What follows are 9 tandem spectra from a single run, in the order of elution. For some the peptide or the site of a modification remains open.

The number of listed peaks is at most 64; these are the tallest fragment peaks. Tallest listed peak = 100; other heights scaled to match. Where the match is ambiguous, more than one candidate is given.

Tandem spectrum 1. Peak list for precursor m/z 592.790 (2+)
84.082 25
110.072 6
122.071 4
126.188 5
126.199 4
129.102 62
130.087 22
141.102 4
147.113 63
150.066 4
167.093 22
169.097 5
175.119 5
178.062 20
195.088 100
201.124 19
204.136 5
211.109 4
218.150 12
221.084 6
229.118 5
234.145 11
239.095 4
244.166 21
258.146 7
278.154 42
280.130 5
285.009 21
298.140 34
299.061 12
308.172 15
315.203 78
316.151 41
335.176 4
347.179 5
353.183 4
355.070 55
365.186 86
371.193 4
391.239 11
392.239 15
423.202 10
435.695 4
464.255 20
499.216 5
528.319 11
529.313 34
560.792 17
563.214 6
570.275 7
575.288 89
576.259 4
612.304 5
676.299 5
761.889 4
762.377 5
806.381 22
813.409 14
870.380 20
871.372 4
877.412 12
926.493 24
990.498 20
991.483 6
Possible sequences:
1. GHLDK(+57.02)M(+15.99)DPAK (confidence 0.70)
What each peak is: b2 195.088, y3 315.203, y1 147.113, y1-H2O 129.102, Imm-K-NH3 84.082, y8-CH4SO 926.493, y1-NH3 130.087, a2 167.093, b7-CH4SO 806.381, y8 990.498, b7 870.380, y2-NH3 201.124, p-CH4SO^2 560.792, b3 308.172, y7-CH4SO 813.409, y2 218.150, y7 877.412, b4 423.202, Imm-H 110.072, internal DK(+57.02)M(+15.99)D 563.214, y6 762.377, y5-H2O^2 280.130, b7^2 435.695

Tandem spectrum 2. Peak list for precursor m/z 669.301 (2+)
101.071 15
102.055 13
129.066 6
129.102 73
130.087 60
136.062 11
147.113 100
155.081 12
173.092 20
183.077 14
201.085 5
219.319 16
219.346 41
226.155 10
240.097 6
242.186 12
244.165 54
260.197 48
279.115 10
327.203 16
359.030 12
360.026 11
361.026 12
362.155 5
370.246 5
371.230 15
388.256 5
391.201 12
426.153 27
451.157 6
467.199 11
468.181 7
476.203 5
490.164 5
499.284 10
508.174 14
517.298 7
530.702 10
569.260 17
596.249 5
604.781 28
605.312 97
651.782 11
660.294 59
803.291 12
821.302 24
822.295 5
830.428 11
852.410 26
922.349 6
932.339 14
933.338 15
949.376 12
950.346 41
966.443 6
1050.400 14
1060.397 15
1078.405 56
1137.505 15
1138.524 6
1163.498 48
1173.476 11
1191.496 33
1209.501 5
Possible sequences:
1. EAGNNPSEEQLK and a sodium ion in place of a proton (+21.982 Da), position not fixed by the fragments (confidence 0.90)
What each peak is: y1 147.113, y1-H2O 129.102, y1-NH3 130.087, p-H2O^2 660.294, b10 1078.405, y2 260.197, a11 1163.498, b9 950.346, b11 1191.496, y11^2 604.781, y7 852.410, b8 821.302, a2 173.092, y10^2 569.260, Imm-Q 101.071, b10-H2O 1060.397, b9-H2O M+1 933.338, y10 1137.505, y3-NH3 371.230, b2-H2O 183.077, b9-H2O 932.339, a1 102.055, y2-H2O 242.186, b8-H2O 803.291, b11-H2O 1173.476, y4-H2O 499.284, b5-H2O 468.181, y4 517.298, internal AG 129.066, y8 966.443, a9 922.349, b3-H2O 240.097, y3-H2O 370.246, y3 388.256, b2 201.085

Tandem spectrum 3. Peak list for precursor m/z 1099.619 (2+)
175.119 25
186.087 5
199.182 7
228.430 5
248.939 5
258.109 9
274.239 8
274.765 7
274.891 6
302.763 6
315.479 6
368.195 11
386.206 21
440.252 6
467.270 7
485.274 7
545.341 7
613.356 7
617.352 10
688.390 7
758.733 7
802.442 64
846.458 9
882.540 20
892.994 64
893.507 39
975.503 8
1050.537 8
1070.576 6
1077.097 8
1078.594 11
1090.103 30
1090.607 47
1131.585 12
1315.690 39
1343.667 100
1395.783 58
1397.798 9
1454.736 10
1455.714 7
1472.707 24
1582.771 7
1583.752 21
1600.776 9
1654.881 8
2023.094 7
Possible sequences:
1. LLADVTLRPTLSDQEVSLAR as its M+1 isotope (confidence 0.90)
What each peak is: y16^2 892.994, y7 802.442, b13 1395.783, p-NH3^2 1090.607, y12 1315.690, p-H2O^2 1090.103, y1 175.119, b8 882.540, internal QE 258.109, a2 199.182, b6 613.356, b19 2023.094, y5 545.341

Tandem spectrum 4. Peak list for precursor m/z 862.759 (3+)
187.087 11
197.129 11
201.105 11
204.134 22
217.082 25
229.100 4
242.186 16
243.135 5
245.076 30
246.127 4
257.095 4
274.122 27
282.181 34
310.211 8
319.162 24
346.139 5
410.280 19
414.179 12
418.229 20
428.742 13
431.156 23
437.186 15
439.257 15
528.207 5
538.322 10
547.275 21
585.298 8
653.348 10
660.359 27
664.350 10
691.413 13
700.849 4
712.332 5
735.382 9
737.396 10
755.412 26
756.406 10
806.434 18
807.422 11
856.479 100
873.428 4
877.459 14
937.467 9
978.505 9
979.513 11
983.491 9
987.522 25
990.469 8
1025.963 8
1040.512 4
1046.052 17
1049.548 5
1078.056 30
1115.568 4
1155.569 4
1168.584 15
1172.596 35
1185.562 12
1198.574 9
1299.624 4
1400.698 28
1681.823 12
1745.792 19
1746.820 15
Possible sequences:
1. DEWPALKPTM(+15.99)PMGQMPVLEVDGK as its M+1 isotope (confidence 0.95)
2. DEWPALKP(+15.99)TMPMGQMPVLEVDGK as its M+1 isotope (confidence 0.05)
What each peak is for the first candidate: y8 856.479, y11 1172.596, internal PAL 282.181, y20^2 1078.056, b2 245.076, y13 1400.698, y6 660.359, y9 987.522, a2 217.082, y3 319.162, b3 431.156, y2 204.134, y5 547.275, y4 418.229, y20-CH4SO^2 1046.052, internal LK 242.186, internal PVLE 439.257, y8^2 428.742, b10 1185.562, y16-CH4SO 1681.823, internal PMGQ 414.179, y4-NH3^2 201.105, internal PV 197.129, internal PVLEVD 653.348, internal PVLEV 538.322, b8 937.467, internal PVL 310.211, b4 528.207, internal LE 243.135, b6 712.332, y13^2 700.849, y16^2 873.428, y10 1115.568, internal PM 229.100, y11-NH3 1155.569

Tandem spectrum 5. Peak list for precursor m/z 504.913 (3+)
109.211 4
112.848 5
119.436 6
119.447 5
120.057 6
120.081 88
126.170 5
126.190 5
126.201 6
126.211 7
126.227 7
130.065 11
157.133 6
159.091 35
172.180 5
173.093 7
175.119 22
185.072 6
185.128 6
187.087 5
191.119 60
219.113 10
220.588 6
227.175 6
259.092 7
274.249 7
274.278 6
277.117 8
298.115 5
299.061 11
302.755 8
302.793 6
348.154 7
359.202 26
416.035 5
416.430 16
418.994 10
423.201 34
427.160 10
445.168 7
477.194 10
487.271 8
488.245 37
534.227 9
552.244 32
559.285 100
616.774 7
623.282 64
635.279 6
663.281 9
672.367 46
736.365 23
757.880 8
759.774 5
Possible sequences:
1. AFEEWLLAETM(+15.99)R as its M+1 isotope (confidence 0.99)
What each peak is: y5-CH4SO 559.285, Imm-F 120.081, y5 623.282, a2 191.119, y6-CH4SO 672.367, y4-CH4SO 488.245, Imm-W 159.091, y3 423.201, y4 552.244, y3-CH4SO 359.202, y6 736.365, y1 175.119, b2 219.113, internal EEW-H2O 427.160, b4 477.194, b5 663.281, internal FE 277.117, internal EEW 445.168, internal EE 259.092, b3 348.154, a5 635.279, internal LA 185.128, internal LL 227.175, internal LA-CO 157.133

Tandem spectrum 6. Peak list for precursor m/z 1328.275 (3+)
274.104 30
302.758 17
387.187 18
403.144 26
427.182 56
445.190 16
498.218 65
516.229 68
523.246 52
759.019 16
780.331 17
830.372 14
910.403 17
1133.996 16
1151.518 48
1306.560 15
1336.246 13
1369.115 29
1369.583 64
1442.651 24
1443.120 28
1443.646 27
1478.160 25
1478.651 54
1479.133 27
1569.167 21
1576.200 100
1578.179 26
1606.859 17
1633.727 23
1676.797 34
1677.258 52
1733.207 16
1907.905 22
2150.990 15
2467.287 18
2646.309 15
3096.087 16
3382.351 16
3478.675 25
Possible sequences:
1. EISDAISN(+0.98)PVAFGADLDDEDLERELDELEQENFDK as its M+1 isotope (confidence 0.70)
2. EISDAISNPVAFGADLDDEDLERELDELEQ(+0.98)ENFDK as its M+1 isotope (confidence 0.15)
What each peak is for the first candidate: y27^2 1576.200, b5 516.229, b5-H2O 498.218, b4-H2O 427.182, y25^2 M+1 1478.651, y29^2 1677.258, y4 523.246, y9 1151.518, internal SDA 274.104, y23^2 1369.115, y25^2 1478.160, y24^2 1442.651, y28^2 1633.727, internal ISDA 387.187, b9-H2O 910.403, b4 445.190, y17 2150.990

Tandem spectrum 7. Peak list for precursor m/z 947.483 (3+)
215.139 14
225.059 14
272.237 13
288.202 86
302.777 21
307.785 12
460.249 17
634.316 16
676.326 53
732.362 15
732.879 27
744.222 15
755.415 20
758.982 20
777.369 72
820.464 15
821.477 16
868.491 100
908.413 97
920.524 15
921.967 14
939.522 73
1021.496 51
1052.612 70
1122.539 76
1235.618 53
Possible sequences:
1. REDLQLIAISDDSFLTLMTESGDLR as its M+2 isotope (confidence 0.99)
What each peak is: b7 868.491, y8 908.413, y2 288.202, y10 1122.539, b8 939.522, y7 777.369, b9 1052.612, y6 676.326, y11 1235.618, y9 1021.496, b6 755.415, y4 460.249, internal LT 215.139

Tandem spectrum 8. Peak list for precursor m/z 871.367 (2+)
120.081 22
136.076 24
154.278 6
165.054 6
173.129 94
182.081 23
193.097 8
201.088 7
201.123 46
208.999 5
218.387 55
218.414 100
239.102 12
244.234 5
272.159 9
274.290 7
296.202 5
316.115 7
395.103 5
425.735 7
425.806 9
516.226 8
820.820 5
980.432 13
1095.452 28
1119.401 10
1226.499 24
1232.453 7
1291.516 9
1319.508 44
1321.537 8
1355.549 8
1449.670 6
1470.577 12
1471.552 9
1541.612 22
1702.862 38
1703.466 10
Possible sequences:
1. SLADEMDSTFAELAGY and a sodium ion in place of a proton (+21.982 Da), position not fixed by the fragments (confidence 0.90)
What each peak is: a2 173.129, b2 201.123, b12 1319.508, y10 1095.452, y11 1226.499, Imm-Y 136.076, y1 182.081, Imm-F 120.081, y14 1541.612, y9 980.432, y2 239.102, y13 1470.577, a12 1291.516, b3 272.159, b5 516.226, y12 1355.549, internal ADE 316.115

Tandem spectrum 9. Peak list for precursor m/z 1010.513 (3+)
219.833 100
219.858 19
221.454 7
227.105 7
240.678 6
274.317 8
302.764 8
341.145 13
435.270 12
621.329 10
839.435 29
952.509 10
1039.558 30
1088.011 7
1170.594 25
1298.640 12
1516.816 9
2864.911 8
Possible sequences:
1. VSVGGLC(+57.02)QQFSLPENIQMSLFAADFLR as its M+2 isotope (confidence 0.85)
What each peak is: y9 1039.558, y7 839.435, y10 1170.594, internal PEN 341.145, y3 435.270, y11 1298.640, y8 952.509, y5 621.329

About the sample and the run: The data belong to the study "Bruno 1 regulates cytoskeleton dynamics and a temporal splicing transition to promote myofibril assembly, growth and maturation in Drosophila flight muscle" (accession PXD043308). Derived from Drosophila melanogaster. Experimental condition: material: flight muscle. Cleaved with trypsin. For these measurements the instrument was Q Exactive HF and fragmentation was done by HCD.